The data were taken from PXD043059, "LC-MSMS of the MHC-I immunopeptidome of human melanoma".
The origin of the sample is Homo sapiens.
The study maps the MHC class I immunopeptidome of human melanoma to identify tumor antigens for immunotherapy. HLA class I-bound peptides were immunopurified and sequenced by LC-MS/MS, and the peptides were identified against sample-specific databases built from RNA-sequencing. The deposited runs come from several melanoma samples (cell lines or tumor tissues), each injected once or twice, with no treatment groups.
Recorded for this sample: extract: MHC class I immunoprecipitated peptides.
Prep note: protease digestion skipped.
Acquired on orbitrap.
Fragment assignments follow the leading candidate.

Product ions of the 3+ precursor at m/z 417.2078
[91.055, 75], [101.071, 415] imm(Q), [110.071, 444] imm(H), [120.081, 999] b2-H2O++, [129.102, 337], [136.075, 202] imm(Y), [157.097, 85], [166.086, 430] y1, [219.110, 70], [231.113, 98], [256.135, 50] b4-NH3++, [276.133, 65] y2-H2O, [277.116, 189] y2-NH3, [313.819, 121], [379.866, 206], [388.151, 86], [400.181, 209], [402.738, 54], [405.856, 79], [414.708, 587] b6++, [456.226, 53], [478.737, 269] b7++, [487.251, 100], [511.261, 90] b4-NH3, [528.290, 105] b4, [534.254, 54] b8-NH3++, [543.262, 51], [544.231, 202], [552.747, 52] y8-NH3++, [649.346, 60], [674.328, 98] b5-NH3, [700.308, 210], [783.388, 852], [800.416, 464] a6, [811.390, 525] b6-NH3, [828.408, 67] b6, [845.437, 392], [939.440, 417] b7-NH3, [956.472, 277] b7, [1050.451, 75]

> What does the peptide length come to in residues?
Residue count: 9.

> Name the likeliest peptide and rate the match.
1) KQRDYHQQF | almost certain

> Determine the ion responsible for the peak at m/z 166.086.
What appears at m/z 166.086 is y1, namely the last residue (F), charge 1+.

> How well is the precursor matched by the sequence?
The calculated value is m/z 417.2073, and the resulting error is +1.3 ppm.

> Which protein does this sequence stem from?
Conserved oligomeric Golgi complex subunit 4 (COG4, Q9H9E3), residues 323 to 331.